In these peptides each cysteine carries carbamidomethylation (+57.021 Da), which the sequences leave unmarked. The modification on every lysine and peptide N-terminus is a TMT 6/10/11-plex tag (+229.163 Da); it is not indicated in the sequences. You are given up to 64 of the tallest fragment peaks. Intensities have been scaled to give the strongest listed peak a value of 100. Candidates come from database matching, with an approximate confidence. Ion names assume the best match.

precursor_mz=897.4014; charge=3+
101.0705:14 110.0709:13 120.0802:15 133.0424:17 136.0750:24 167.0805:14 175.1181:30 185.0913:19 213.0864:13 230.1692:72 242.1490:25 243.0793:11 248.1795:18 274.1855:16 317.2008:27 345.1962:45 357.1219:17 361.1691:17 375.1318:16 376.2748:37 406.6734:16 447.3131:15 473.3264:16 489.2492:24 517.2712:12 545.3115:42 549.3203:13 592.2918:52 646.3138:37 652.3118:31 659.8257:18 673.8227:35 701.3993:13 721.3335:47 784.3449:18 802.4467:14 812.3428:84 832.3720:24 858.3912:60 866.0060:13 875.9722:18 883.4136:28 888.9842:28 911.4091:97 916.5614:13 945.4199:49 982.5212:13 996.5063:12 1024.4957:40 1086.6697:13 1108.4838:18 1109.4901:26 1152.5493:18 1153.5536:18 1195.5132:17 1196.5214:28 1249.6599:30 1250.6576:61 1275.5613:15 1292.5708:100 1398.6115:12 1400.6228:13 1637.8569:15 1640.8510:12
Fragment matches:
175.12  y1 +R
274.19  y2 +V
517.27  y4 +NE
646.31  y5 +E
858.39  y7 +PD
945.42  y8 +S
1108.48  y9 +Y
1195.51  y10 +S
1292.57  y11 +P
345.20  b1 +N(+0.98)
489.25  b3 +GS
652.31  b4 +Y
812.34  b5 +C
911.41  b6 +V
1024.50  b7 +L
1152.55  b8 +Q
1398.61  b10 +MD
317.20  a1
784.34  a5
883.41  a6
167.08  internal PS-H2O
185.09  internal PS
213.09  internal DP
242.15  internal LQ
375.13  internal QMD
101.07  imm. Q
133.04  imm. C(cam)
136.08  imm. Y
230.17  whole tag
1153.55  b8 M+1
Best candidate: N(+0.98)GSYCVLQMDPSYSPDENEVR
Probability: 99%
Formula: C110[13C]4H173N28[15N]O42S2
Monoisotopic mass: 2689.1839 Da
Share of listed intensity explained: 57%
Bond coverage: 16 of 20
Source protein: Bifunctional purine biosynthesis protein ATIC (ATIC, A0ABI7ZRX7)
Protein's organism: Felis catus
Measured neutral mass: 2689.182 Da
Residues the ladder does not order: G2-S3, M9-D10, P15-D16, N18-E19

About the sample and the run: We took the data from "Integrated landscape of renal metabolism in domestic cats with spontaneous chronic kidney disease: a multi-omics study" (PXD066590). Derived from Felis catus. Sample details: material: kidney cortex. enzyme=trypsin. Acquisition was done on Orbitrap Fusion Lumos.